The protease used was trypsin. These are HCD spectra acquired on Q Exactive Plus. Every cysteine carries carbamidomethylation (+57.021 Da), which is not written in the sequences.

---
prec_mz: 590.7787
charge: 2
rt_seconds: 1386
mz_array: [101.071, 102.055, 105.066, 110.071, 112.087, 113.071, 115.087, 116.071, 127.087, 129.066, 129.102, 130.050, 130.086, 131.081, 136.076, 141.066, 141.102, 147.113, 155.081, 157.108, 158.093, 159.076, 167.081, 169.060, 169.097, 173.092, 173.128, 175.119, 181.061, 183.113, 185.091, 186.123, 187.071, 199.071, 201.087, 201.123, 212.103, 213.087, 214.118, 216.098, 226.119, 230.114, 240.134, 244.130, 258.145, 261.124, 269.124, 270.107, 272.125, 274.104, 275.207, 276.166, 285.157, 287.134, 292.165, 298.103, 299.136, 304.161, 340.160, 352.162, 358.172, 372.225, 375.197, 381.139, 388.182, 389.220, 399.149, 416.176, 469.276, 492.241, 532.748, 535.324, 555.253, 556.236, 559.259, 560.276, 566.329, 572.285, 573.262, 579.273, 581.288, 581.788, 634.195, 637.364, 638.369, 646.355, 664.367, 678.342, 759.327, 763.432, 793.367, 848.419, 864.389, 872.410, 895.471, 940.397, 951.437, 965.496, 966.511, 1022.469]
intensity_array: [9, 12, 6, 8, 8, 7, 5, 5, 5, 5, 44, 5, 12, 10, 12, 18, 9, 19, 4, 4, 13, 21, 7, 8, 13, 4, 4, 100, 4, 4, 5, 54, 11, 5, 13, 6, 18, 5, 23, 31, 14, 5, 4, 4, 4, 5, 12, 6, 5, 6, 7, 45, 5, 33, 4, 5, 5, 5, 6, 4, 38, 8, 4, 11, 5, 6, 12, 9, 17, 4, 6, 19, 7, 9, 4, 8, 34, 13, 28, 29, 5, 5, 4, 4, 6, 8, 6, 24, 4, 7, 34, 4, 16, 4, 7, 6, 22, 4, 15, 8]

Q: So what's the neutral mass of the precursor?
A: M = (m/z − 1.00728) × 2 = 1179.543 Da.

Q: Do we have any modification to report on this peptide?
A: None to report.

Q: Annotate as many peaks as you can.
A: {"y1": 175.119, "y2": 276.166, "y4": 492.241, "y5": 579.273, "y6": 678.342, "y7": 793.367, "y9": 951.437, "y10": 1022.469, "b2": 159.076, "b3": 230.114, "b5": 388.182, "y1-H2O": 157.108, "y1-NH3": 158.093, "b2-H2O": 141.066, "b3-H2O": 212.103, "b4-H2O": 299.136, "a2": 131.081, "internal-SAD": 274.104, "Imm-R-NH3": 112.087}

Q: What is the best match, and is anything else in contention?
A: GTASADVSTDTR
Est. probability: 99%

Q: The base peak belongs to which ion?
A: What appears at m/z 175.119 is y1, namely the last residue (R), charge 1+.

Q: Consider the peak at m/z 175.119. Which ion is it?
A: m/z 175.119 represents y1, namely the last residue (R), charge 1+.

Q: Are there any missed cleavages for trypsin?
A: Count: 0.